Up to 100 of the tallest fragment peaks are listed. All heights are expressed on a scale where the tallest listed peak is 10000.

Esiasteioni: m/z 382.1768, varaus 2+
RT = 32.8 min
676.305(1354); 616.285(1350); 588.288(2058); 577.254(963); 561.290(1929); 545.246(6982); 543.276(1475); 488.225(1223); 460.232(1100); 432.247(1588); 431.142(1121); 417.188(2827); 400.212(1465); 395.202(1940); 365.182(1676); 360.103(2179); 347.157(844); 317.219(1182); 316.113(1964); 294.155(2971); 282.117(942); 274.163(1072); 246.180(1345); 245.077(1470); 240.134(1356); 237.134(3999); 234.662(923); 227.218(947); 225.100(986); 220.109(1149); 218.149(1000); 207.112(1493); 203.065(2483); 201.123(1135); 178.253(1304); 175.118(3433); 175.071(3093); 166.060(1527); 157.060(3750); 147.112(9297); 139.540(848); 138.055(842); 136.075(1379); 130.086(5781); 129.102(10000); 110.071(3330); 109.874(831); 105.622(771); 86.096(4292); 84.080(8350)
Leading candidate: SDEDAVK - near certain
Cleavages seen: 6 of 6 | Precursor neutral mass: 762.339 Da | Order not fixed by the main ion series: none
Ion assignments: {"y1+": 147.112, "y2+": 246.180, "y3+": 317.219, "y4+": 432.247, "y5+": 561.290, "y6+": 676.305, "b2+": 203.065, "y1-H2O+": 129.102, "y1-NH3+": 130.086, "y5-H2O+": 543.276, "a2+": 175.071, "internal-EDA": 316.113, "internal-DED": 360.103, "internal-DEDA": 431.142, "immonium K-NH3": 84.080}

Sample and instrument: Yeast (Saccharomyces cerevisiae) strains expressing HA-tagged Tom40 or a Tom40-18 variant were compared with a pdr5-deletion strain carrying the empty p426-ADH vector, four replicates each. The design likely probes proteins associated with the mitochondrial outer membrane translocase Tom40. Recorded for this sample: organism: Saccharomyces cerevisiae. The proteins underwent trypsin digestion. Fragmentation: HCD.